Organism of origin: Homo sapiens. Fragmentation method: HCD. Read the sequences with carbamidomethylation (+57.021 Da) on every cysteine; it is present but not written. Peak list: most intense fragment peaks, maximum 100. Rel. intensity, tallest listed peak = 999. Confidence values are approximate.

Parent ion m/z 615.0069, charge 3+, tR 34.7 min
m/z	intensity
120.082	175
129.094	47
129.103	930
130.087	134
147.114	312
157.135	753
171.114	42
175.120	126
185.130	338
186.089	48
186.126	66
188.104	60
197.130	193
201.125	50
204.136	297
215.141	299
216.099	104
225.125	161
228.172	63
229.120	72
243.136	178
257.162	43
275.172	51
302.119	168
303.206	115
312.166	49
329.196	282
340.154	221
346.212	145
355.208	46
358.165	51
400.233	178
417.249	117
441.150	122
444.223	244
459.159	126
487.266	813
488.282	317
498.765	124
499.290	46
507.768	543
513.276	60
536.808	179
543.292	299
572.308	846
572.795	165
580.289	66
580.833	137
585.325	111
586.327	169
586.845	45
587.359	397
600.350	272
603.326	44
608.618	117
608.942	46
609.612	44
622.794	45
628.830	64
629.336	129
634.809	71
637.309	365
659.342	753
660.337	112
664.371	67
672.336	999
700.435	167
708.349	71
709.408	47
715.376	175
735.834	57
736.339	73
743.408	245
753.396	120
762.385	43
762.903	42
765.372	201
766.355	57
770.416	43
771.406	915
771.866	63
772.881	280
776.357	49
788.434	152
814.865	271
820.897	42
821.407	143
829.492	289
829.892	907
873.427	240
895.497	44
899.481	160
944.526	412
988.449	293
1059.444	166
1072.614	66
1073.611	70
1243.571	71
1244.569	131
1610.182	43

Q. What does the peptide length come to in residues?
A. Residue count: 17.

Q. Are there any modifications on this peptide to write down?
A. Yes: deamidation on N9.

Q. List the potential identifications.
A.
1. RASEVEVKN[Deamidated]EIVANVGK [99%]

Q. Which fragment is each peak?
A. 672.336 is b6; 129.103 is y1-H2O; 771.406 is b7; 507.768 is b9 2+; 944.526 is y9; 587.359 is y6; 488.282 is y5; 147.114 is y1; 543.292 is b5; 204.136 is y2; 829.492 is y8; 743.408 is a7; 444.223 is b4; 340.154 is internal EVE-H2O; 536.808 is y10 2+; 700.435 is y7; 130.087 is y1-NH3; 498.765 is b9-H2O 2+; 753.396 is b7-H2O; 417.249 is y4; 303.206 is y3; 1073.611 is y10 13C; 186.126 is y2-H2O; 1072.614 is y10; 628.830 is b11 2+; 358.165 is internal EVE; 762.385 is b14-NH3 2+

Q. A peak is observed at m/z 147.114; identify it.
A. That's y1 at m/z 147.114, in other words the last residue (K), charge 1+.

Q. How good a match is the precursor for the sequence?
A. Theory gives m/z 615.0022; the error is then +7.7 ppm.

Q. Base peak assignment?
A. The peak at m/z 672.336 is the ion b6, which here means the first 6 residues (RASEVE), charge 1+.